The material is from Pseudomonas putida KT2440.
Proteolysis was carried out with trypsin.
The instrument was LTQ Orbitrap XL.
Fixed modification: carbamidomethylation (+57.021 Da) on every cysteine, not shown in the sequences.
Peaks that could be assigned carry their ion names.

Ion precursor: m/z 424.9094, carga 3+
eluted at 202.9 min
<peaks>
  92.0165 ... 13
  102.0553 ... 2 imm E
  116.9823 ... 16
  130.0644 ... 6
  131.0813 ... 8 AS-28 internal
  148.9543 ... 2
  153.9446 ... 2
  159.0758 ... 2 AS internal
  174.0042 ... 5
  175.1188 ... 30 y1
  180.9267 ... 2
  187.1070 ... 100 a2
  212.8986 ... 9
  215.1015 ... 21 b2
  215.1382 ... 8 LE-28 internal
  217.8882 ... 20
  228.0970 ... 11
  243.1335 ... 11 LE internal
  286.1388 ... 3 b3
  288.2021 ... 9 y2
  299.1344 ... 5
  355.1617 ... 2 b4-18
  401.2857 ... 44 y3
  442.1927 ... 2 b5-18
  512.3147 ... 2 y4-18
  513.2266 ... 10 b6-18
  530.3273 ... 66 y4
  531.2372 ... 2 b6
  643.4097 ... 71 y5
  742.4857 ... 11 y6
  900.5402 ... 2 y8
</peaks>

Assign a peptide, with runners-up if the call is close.
DVASSAVLELIR
Estimated confidence: 0.99
Lower-ranked matches: none in contention

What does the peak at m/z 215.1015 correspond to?
For m/z 215.1015, the assignment is b2: the first 2 residues (DV), charge 1+.